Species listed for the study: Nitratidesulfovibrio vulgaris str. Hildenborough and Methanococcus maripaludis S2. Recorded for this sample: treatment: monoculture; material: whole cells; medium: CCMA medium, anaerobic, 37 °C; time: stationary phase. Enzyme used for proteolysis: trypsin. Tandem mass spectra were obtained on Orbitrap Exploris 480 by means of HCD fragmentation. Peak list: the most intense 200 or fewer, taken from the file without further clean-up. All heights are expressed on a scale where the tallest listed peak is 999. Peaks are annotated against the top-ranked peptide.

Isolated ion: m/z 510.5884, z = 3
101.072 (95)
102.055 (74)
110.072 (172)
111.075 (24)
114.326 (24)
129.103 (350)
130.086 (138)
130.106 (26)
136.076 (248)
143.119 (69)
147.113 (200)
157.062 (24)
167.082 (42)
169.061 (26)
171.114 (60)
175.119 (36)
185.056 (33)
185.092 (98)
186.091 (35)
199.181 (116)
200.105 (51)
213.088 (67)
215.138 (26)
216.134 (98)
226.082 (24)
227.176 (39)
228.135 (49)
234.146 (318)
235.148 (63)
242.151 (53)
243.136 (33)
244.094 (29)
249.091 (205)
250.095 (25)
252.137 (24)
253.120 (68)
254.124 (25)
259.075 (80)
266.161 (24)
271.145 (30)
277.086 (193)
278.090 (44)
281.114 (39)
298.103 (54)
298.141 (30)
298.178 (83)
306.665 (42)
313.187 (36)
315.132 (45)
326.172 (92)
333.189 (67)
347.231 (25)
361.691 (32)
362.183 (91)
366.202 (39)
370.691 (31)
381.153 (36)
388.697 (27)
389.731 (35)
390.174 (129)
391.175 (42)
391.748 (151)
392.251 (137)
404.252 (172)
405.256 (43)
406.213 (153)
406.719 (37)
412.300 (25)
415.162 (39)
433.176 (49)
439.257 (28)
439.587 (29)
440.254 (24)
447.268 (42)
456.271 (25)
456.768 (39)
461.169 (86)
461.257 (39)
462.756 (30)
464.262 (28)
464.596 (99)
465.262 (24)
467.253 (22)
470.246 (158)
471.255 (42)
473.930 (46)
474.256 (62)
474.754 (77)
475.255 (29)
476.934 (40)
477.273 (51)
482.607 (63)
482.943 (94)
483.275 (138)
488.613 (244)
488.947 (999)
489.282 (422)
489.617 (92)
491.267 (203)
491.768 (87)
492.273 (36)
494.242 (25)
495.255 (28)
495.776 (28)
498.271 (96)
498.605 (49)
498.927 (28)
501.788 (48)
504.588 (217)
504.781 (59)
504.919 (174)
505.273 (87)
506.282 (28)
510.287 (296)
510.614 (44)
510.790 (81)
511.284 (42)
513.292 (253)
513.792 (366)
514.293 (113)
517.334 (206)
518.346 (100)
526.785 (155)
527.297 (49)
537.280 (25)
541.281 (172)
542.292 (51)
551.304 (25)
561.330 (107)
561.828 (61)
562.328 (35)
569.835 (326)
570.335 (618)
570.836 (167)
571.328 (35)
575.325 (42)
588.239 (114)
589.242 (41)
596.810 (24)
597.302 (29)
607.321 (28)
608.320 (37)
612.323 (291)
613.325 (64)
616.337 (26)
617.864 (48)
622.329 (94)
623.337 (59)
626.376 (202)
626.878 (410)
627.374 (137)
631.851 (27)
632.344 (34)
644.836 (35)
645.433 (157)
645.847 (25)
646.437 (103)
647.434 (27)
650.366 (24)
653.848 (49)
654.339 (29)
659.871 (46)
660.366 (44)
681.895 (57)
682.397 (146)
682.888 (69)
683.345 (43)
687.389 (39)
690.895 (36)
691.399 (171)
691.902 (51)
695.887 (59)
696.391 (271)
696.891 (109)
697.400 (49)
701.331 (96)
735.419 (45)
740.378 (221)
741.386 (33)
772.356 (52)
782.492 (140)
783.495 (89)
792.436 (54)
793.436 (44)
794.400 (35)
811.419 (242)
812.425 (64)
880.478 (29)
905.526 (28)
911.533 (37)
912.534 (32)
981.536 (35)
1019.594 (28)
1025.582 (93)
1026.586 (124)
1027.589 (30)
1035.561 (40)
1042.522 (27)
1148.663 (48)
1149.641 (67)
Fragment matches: a1 = 101.072, immonium E = 102.055, immonium H = 110.072, immonium H+i = 111.075, immonium Y = 136.076, b2-NH3 = 169.061, y1 = 175.119, internal AGI = 242.151, y5^2 = 271.145, b3-NH3 = 298.103, y6^2 = 306.665, internal IAQ = 313.187, b3 = 315.132, y3 = 333.189, y7-H2O^2 = 361.691, y7-NH3^2 = 362.183, y7^2 = 370.691, y8^2 = 406.213, y8^2+i = 406.719, b4-NH3 = 461.169, y9^2 = 462.756, y4 = 470.246, y10^2 = 491.267, y10^2+i = 491.768, y10^2+2i = 492.273, precursor-H2O^3 = 504.588, precursor-H2O^3+i = 504.919, y11^2 = 526.785, y5 = 541.281, b6-H2O = 588.239, b6-H2O+i = 589.242, y12^2 = 608.320, y6 = 612.323, y6+i = 613.325, b7-H2O = 701.331, y7 = 740.378, y7+i = 741.386, y8-NH3 = 794.400, y8 = 811.419, y8+i = 812.425
Likeliest peptide: QGEYAGIAQAAHSAR - 0.99
PTMs: none
Elemental formula: C64H100N22O22
Mass error: +3.3 ppm
Intensity explained: 22%
Bond coverage: 11 of 14
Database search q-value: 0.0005
From protein: Methyl-coenzyme M reductase subunit alpha (mcrA, Q6LWZ5)
Location: 488-502
Species: Methanococcus maripaludis